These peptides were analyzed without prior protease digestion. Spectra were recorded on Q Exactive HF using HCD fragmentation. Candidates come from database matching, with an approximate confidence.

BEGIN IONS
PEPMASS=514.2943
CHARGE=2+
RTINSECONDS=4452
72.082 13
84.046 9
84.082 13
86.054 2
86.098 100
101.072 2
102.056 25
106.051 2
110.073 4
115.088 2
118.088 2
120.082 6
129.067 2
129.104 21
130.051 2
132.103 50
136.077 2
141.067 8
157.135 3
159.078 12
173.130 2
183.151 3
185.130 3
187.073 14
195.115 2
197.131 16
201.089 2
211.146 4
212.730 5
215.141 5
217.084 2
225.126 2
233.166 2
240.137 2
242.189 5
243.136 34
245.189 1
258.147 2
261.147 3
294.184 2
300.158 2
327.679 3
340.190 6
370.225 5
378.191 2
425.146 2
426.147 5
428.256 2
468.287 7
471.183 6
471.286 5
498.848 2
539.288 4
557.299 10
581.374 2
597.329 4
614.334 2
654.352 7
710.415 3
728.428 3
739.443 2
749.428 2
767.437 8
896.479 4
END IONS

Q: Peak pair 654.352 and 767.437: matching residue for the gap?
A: The step is 113.085; leucine or isoleucine (L/I) has residue mass 113.084 and matches it.

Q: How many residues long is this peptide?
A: A total of 9 residues.

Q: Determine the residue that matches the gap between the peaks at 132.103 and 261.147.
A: The interval measures 129.044 and matches glutamate (E), residue mass 129.043.

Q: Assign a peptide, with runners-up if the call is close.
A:
  GEIKEPLEI - 99%

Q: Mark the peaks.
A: y1 132.10 | y2 261.15 | y4 471.29 | y6 728.43 | b2 187.07 | b3 300.16 | b4 428.26 | b5 557.30 | b6 654.35 | b6 2+ 327.68 | b7 767.44 | b8 896.48 | y2-H2O 243.14 | y6-H2O 710.42 | b5-H2O 539.29 | b7-H2O 749.43 | a2 159.08 | a7 739.44 | PL-CO internal 183.15 | PL internal 211.15 | KE-H2O internal 240.14 | IK internal 242.19 | KE internal 258.15 | EPL internal 340.19 | IKEP internal 468.29 | Imm-E-H2O 84.05 | Imm-K-NH3 84.08 | Imm-L/I 86.10 | Imm-E 102.06

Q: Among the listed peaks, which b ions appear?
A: b2, b3, b4, b5, b6, b7 and b8.

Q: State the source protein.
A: Intermembrane lipid transfer protein VPS13C (VPS13C, Q709C8), residues 1389 to 1397.

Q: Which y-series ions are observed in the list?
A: y1, y2, y4 and y6.